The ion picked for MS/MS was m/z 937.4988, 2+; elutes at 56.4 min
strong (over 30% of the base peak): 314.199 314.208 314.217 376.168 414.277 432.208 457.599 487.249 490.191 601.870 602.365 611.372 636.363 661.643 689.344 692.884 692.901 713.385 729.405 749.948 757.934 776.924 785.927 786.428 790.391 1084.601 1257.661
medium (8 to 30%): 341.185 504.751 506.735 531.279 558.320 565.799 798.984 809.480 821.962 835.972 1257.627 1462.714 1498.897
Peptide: TVIVPADFAGLTGTVAGVGE
Certainty: 90%
Modified residues: none; Elemental formula: C84H136N20O28; Error: -0.1 ppm; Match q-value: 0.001; Protein's organism: Caulobacter vibrioides; Peptide ends: one end was not made by the enzyme; Order taken from the database: T1-I3, V4-L11, G13-T14, A16-E20
Peak labels: {"314.208": "b3", "790.391": "y9", "432.208": "y5", "1084.601": "b11", "689.344": "y8", "531.279": "y6"}

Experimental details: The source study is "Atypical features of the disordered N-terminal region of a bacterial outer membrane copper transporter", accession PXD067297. Sample: Caulobacter vibrioides NA1000. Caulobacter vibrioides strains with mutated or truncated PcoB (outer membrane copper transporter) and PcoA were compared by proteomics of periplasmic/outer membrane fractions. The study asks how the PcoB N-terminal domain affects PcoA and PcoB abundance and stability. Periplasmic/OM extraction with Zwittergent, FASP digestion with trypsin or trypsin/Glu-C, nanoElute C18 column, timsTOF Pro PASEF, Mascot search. Experimental condition: strain: NA1000; medium: PYE. The proteins had been digested by trypsin. Note that the instrument was timsTOF Pro.